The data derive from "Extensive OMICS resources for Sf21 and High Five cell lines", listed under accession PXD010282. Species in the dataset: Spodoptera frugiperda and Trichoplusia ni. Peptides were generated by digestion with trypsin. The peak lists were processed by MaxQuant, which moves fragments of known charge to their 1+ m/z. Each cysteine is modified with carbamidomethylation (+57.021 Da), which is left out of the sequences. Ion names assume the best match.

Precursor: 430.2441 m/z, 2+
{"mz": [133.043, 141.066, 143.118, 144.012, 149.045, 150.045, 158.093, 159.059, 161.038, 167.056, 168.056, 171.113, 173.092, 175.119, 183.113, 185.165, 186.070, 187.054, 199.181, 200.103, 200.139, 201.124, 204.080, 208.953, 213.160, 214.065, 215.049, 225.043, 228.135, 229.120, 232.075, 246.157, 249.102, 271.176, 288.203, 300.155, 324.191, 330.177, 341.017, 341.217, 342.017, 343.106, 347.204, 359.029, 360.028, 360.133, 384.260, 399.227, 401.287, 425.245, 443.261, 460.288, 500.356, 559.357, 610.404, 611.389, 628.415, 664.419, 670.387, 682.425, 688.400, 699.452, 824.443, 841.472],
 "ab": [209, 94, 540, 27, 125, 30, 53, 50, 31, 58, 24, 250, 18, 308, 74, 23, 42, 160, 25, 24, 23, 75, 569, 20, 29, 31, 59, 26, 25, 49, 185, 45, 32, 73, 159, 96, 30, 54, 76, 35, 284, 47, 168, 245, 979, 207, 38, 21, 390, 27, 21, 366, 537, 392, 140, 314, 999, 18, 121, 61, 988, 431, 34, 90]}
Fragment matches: y1 +R 175.119; y2 +L 288.203; y3 +L 401.287; y4 +V 500.356; y5 +Q 628.415; y6 +A 699.452; b2 +CA 232.075; b3 +Q 360.133; y1-NH3 158.093; y2-NH3 271.176; y3-NH3 384.260; y5-NH3 611.389; y6-NH3 682.425; b2-H2O 214.065; b3-NH3 343.106; a1 133.043; a2 204.080; internal-VL-CO 185.165; internal-AQ 200.103; internal-QV-CO 200.139; internal-VL 213.160; internal-QV 228.135; internal-QVL 341.217
What it could be: {"CAQVLLR": "99%"}
Chemical formula: C36H66N12O10S
Matched intensity: 44%
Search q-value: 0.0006
From protein: Phenylalanine--tRNA ligase beta subunit (LOC113507104, A0A7E5WY30)
Position in protein: 544-550
Taxon: Trichoplusia ni
Stretches of unproven order: none